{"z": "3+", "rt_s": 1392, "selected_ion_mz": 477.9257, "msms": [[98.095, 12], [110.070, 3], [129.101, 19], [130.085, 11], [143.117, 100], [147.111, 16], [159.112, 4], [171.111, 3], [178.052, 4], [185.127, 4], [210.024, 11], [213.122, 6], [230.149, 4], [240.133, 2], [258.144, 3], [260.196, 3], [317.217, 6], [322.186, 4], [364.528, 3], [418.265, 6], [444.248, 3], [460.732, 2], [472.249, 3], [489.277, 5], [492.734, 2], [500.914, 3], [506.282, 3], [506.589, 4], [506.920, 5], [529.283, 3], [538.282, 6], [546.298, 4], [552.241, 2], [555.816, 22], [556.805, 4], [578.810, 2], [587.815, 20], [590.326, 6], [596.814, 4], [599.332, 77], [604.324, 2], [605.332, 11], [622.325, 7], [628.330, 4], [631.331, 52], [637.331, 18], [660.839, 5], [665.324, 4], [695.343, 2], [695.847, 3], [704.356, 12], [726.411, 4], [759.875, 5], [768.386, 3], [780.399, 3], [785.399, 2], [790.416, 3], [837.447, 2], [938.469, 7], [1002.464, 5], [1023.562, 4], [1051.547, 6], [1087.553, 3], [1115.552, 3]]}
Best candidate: [+57.0215]-ISVREPM[+15.9949]QTGIK [fairly high, 85%]
Modified residues: carbamidomethylation on the N-terminus and oxidation on M7
Calculated monoisotopic mass: 1430.7551 Da
Mass error: +0.1 ppm
Explained intensity: 68%
Backbone bonds with an ion: 8 of 11
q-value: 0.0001
Precursor neutral mass: 1430.755 Da
Labelled peaks: 129.101 y1-H2O; 130.085 y1-NH3; 143.117 a1; 147.111 y1; 159.112 y3²⁺; 171.111 b1; 230.149 a2; 240.133 b2-H2O; 258.144 b2; 260.196 y2; 317.217 y3; 418.265 y4; 472.249 p-NH3³⁺; 506.282 y9-CH4SO²⁺; 529.283 y9-H2O²⁺; 538.282 y9²⁺; 555.816 y10-CH4SO²⁺; 578.810 y10-H2O²⁺; 587.815 y10²⁺; 599.332 y11-CH4SO²⁺; 622.325 y11-H2O²⁺; 631.331 y11²⁺; 726.411 y7-CH4SO; 790.416 y7; 1051.547 b9-CH4SO; 1087.553 a9; 1115.552 b9

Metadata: Sample source (organism): Mus musculus. Recorded for this sample: material: keratinocytes; genotype: Cre-inducible TurboID-MAP3K1 transgenic. Digestion: trypsin. Spectra were acquired by HCD fragmentation; the instrument was Orbitrap Eclipse.